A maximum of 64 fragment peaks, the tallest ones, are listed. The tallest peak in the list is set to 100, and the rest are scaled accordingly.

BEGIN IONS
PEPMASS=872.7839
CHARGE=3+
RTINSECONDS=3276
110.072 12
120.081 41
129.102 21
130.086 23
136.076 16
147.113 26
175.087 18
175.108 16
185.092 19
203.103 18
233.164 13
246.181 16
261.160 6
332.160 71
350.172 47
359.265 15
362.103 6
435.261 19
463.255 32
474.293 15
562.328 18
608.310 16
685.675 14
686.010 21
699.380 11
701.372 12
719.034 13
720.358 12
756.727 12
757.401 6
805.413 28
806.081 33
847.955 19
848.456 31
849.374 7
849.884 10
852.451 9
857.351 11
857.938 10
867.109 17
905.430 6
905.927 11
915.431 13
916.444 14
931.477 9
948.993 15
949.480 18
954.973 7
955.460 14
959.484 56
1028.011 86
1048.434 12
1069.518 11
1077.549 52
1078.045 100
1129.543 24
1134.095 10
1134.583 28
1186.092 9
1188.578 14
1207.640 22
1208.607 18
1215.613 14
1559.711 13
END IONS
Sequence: TTFIVHGFRPTGSPPVWM[Oxidation]DDLVK
Confidence in the match: fairly confident
Alternatives: TTFIVHGFRPTGSPPVW[Oxidation]MDDLVK, doubtful
Mods: oxidation on M18
Theoretical neutral mass: 2615.3206 Da
Precursor error: +3.5 ppm
Backbone bonds with an ion: 11 of 22
Taxon: Homo sapiens
Precursor neutral mass: 2615.330 Da
Order not fixed by the main ion series: G7-S13, P14-V16, W17-D19
Peak annotations (best match): imm H = 110.072; imm F = 120.081; y1-H2O = 129.102; y1-NH3 = 130.086; y1 = 147.113; a2 = 175.108; b2-H2O = 185.092; b2 = 203.103; internal FI-CO = 233.164; y2 = 246.181; internal FI = 261.160; b3-H2O = 332.160; b3 = 350.172; y3 = 359.265; a4 = 435.261; b4 = 463.255; y4 = 474.293; b5 = 562.328; y10^2 = 608.310; b6 = 699.380; b13^2 = 701.372; y21^3 = 805.413; b16^2 = 847.955; b16^2 13C = 848.456; precursor-NH3^3 = 867.109; y17^2 = 959.484; y18^2 = 1028.011; y19^2 = 1077.549; y19^2 13C = 1078.045; b20^2 = 1129.543; y20^2 = 1134.095; b21^2 = 1186.092; y21^2 = 1207.640; y10 = 1215.613

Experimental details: The sample comes from Homo sapiens. Digestion protease: trypsin. The fragments were produced by HCD.